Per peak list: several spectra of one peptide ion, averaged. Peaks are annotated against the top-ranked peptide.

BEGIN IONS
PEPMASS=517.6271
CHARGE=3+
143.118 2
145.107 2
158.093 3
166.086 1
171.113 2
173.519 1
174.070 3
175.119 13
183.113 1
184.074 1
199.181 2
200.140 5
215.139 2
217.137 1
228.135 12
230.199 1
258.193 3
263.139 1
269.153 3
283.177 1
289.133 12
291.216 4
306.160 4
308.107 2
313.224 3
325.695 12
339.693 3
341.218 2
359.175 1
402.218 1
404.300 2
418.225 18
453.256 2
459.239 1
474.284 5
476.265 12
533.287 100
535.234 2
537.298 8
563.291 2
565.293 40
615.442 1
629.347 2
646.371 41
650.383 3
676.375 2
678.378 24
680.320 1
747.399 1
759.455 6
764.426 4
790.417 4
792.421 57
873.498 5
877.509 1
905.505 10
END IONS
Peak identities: [(175.119, "y1 +R"), (306.160, "y2 +M"), (476.265, "y4 +GI"), (533.287, "y5 +G"), (646.371, "y6 +L"), (759.455, "y7 +I"), (873.498, "y8 +N"), (258.193, "b1 +[iTRAQ4plex]-I"), (418.225, "b2 +C[Carbamidomethyl]"), (565.293, "b3 +F"), (678.378, "b4 +I"), (792.421, "b5 +N"), (905.505, "b6 +I"), (158.093, "y1-NH3"), (289.133, "y2-NH3"), (402.218, "y3-NH3"), (459.239, "y4-NH3"), (629.347, "y6-NH3"), (230.199, "a1"), (537.298, "a3"), (650.383, "a4"), (764.426, "a5"), (877.509, "a6"), (143.118, "internal LG-CO"), (171.113, "internal LG"), (200.140, "internal IN-CO"), (228.135, "internal IN"), (308.107, "internal C[Carbamidomethyl]F"), (341.218, "internal INI"), (359.175, "internal GGIM"), (535.234, "internal C[Carbamidomethyl]FIN"), (145.107, "intact tag")]
Peptide call: [iTRAQ4plex]-IC[Carbamidomethyl]FINILGGIMR
P(correct): 99%
Calculated mass: 1549.8595 Da; Cleavages seen: 10 of 11; Stretches of unproven order: G9-I10

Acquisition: The sample was obtained from Plasmodium falciparum. The fragments were produced by HCD.